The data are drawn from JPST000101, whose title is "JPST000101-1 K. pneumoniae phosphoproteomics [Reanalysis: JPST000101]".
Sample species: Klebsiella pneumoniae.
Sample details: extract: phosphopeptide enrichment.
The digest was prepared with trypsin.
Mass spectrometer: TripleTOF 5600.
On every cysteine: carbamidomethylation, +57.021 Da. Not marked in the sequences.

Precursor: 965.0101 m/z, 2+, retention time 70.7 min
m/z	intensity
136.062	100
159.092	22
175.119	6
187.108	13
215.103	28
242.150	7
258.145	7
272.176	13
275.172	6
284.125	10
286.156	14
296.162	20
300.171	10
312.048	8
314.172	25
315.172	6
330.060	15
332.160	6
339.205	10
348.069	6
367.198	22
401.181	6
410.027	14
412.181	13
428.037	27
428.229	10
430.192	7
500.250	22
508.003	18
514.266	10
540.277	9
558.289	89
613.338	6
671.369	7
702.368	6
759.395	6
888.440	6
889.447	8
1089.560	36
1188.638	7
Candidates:
1) DVVWLQVPFSSLPGEQK (prob. 99%)
PTMs: none
Formula: C90H137N21O26
Precursor error: +0.7 ppm
Intensity explained: 57%
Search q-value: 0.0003
Neutral mass: 1928.006 Da
Residues the ladder does not order: D1-V2, P8-S11, P13-E15, Q16-K17
Explained peaks: imm W = 159.092; a2 = 187.108; b2 = 215.103; int LQ = 242.150; y2-NH3 = 258.145; int WL-CO = 272.176; y2 = 275.172; int PGE = 284.125; int VW = 286.156; b3-H2O = 296.162; int WL = 300.171; b3 = 314.172; int PFS = 332.160; int PGEQ = 412.181; int WLQ = 428.229; b4 = 500.250; y5-H2O = 540.277; y5 = 558.289; b5 = 613.338; y6 = 671.369; y10 = 1089.560; y11 = 1188.638